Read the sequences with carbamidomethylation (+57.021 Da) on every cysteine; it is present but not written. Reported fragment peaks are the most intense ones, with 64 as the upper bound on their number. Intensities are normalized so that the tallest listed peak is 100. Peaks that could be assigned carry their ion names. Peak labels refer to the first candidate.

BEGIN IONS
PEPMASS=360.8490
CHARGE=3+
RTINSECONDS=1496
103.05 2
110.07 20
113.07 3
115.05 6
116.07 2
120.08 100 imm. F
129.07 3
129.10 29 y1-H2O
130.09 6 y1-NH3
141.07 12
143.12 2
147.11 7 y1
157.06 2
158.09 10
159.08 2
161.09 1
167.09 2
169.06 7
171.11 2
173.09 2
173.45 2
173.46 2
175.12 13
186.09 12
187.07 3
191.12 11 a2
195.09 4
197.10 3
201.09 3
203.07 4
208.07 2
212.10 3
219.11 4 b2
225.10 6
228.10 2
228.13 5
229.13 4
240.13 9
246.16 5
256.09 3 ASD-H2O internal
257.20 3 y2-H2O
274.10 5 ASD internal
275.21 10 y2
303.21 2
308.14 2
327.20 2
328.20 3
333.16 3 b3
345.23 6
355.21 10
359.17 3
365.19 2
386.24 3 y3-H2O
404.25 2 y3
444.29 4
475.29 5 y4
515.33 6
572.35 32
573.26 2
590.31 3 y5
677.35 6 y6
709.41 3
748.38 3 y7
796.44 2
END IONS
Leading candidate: FANASDAEKK
Conf.: near certain
Mods: none
Chemical formula: C46H73N13O17
Mass error: +0.4 ppm
Backbone bonds with an ion: 8 of 9
Residues the ladder does not order: F1-A2
Another precursor seems to contribute: GGATSHGAVVAR, charge 3, m/z 361.53; its peaks: b2 = 115.05, y1 = 175.12, b3 = 186.09, y2 = 246.16, y3 = 345.23, y4 = 444.29, y5 = 515.33, y6 = 572.35, y7 = 709.41, y8 = 796.44

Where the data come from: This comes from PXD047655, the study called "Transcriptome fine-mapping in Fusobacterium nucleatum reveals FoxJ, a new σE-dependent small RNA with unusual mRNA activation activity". In terms of species, the sample is from Fusobacterium nucleatum subsp. nucleatum ATCC 23726. The sample: strain: ATCC 23726; material: cells; genome: NZ_CP028109.1. The protease here was trypsin. Recorded with HCD fragmentation (instrument: Orbitrap Fusion).